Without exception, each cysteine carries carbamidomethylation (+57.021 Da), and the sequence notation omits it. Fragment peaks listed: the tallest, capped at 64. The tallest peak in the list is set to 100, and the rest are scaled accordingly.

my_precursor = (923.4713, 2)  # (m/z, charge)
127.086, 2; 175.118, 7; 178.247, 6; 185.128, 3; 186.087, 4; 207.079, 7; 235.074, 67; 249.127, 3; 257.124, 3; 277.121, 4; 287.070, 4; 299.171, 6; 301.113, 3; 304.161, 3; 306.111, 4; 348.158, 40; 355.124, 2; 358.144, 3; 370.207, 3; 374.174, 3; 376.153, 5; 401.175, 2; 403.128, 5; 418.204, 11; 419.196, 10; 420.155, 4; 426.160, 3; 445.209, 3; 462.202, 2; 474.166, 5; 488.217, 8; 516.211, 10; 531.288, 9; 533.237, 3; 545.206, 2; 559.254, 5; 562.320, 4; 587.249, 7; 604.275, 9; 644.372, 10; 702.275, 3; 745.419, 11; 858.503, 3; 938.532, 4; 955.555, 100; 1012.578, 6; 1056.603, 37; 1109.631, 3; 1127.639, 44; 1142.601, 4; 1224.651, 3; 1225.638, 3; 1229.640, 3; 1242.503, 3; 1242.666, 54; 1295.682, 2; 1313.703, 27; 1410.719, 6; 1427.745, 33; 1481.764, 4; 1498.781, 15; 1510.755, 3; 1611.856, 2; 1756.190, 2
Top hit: AM[Dioxidation]IANADATPLTLLNER (fairly confident)
PTMs: dioxidation on M2; Molecular formula: C77H132N22O28S; Precursor error: -1.2 ppm; Matched intensity: 87%; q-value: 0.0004; Order not fixed by the main ion series: A1-M2
Ions assigned: y1+ at 175.118; int IA at 185.128; int AN at 186.087; a2+ at 207.079; b2+ at 235.074; int M[Dioxidation]I-CO at 249.127; int ANA at 257.124; int M[Dioxidation]I at 277.121; int IAN at 299.171; int NAD at 301.113; y2+ at 304.161; b3+ at 348.158; int IANA at 370.207; y3-NH3+ at 401.175; y3+ at 418.204; b4+ at 419.196; int M[Dioxidation]IAN at 462.202; b5-NH3+ at 516.211; y4+ at 531.288; b5+ at 533.237; b6-NH3+ at 587.249; b6+ at 604.275; y5+ at 644.372; b7-NH3+ at 702.275; y6+ at 745.419; y7+ at 858.503; y8-NH3+ at 938.532; y8+ at 955.555; y9+ at 1056.603; y10-H2O+ at 1109.631; y10+ at 1127.639; y11-H2O+ at 1224.651; y11-NH3+ at 1225.638; y11+ at 1242.666; y12-H2O+ at 1295.682; y12+ at 1313.703; b14-H2O+ at 1410.719; y13+ at 1427.745; y14-NH3+ at 1481.764; y14+ at 1498.781; y15+ at 1611.856

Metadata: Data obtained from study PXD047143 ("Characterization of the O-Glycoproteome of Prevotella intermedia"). organism=Prevotella intermedia ATCC 25611 = DSM 20706. Sample conditions: strain: ATCC 25611. enzyme=trypsin. The mass spectrometer was Orbitrap Fusion Lumos.